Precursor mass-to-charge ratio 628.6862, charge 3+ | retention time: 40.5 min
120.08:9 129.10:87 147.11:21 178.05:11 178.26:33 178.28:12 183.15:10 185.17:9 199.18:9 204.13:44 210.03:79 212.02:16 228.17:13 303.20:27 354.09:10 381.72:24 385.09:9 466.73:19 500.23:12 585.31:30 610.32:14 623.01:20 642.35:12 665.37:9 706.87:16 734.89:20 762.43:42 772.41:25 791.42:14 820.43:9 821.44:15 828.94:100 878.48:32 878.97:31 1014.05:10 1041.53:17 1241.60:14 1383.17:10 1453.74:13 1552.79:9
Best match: KVLMEGVRPSNADALVGK, fairly high
Mods: none | Monoisotopic mass: 1883.0299 Da | Bond coverage: 9 of 17 | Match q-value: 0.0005 | Protein match: Complement C3 (C3, P01027) | Measured neutral mass: 1883.037 Da | Order taken from the database: G6-A14
Peak labels: y_1 +K at 147.11 | y_2 +G at 204.13 | y_3 +V at 303.20 | y_13^2 at 642.35 | y_14^2 +E at 706.87 | y_15^2 +M at 772.41 | y_16^2 +L at 828.94 | y_17^2 +V at 878.48 | b_2 +KV at 228.17 | b_14^2 at 734.89 | b_15^2 +L at 791.42 | y_1-H2O at 129.10 | y_16-NH3^2 at 820.43 | precursor-NH3^3 at 623.01

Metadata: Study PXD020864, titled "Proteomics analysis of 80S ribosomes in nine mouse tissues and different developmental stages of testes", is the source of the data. Material from Mus musculus was analysed. Digestion was done with trypsin. The instrument in this experiment was Orbitrap Fusion Lumos; ions were fragmented by HCD.